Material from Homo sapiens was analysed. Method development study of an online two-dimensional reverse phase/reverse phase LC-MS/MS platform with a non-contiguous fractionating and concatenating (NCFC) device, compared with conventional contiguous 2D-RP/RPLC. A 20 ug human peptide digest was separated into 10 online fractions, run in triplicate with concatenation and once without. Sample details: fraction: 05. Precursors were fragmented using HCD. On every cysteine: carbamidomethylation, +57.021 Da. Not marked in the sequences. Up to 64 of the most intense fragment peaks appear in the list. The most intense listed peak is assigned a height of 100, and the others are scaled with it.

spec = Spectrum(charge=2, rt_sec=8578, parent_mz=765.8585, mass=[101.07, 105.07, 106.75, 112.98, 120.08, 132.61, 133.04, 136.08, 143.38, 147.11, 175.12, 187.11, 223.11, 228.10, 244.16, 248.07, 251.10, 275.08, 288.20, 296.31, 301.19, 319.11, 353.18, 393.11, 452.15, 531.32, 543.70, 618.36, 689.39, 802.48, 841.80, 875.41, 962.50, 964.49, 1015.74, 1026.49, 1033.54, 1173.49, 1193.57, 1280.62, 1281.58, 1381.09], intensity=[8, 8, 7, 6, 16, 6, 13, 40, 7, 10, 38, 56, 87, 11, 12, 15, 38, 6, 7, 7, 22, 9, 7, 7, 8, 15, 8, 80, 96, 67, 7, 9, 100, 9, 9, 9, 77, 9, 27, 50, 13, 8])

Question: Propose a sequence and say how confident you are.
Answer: SYSCACLASGSVLR, probability 0.99

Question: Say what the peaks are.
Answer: 133.04 (C(cam) immonium), 136.08 (Y immonium), 175.12 (y1), 187.11 (internal SV), 223.11 (a2), 248.07 (internal SC), 251.10 (b2), 288.20 (y2), 319.11 (internal SCA), 531.32 (y5), 618.36 (y6), 689.39 (y7), 802.48 (y8), 962.50 (y9), 1033.54 (y10), 1193.57 (y11), 1280.62 (y12)

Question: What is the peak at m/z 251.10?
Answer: That's b2 at m/z 251.10, in other words the first 2 residues (SY), charge 1+.

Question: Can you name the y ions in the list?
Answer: y1, y2, y5, y6, y7, y8, y9, y10, y11 and y12.

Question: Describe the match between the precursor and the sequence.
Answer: We calculate m/z 765.8556, so the error is +3.8 ppm.